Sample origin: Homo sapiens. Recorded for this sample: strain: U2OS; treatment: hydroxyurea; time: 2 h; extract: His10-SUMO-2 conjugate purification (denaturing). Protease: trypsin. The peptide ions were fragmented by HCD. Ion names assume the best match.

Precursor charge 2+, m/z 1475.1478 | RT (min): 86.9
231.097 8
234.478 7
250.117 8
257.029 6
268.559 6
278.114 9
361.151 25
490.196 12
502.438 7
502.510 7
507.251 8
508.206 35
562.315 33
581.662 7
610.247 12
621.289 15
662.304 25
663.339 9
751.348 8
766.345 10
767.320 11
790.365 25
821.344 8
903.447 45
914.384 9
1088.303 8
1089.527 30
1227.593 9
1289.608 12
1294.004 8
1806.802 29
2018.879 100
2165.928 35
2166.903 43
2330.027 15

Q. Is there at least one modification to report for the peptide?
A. Yes. Present: carbamidomethylation on C20.

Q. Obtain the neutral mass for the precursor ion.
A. Using (m/z − 1.00728) × 2, the mass is 2948.281 Da.

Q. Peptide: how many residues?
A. 23 residues.

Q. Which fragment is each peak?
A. 662.304 = y5, 790.365 = y6 +Q, 903.447 = y7 +L, 1089.527 = y8 +W, 1289.608 = y10 +EA, 1806.802 = y14, 2018.879 = y16 +PD, 2165.928 = y17 +F, 278.114 = b2 +NY, 508.206 = b4 +TE, 621.289 = b5 +I, 361.151 = b3-H2O, 490.196 = b4-H2O, 766.345 = b6-H2O, 767.320 = b6-NH3, 250.117 = a2, 231.097 = int TE

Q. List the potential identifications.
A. NYTEIYFPDMQEEEAWLQQC(cam)AQR
Confidence in the match: 99%

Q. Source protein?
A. BEN domain-containing protein 3 (BEND3, Q5T5X7), residues 453 to 475.

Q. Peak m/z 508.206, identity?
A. The identity of the m/z 508.206 peak is b4: the first 4 residues (NYTE), charge 1+.

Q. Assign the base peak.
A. The signal at m/z 2018.879 corresponds to y16, namely the last 16 residues (PDMQEEEAWLQQCAQR), charge 1+.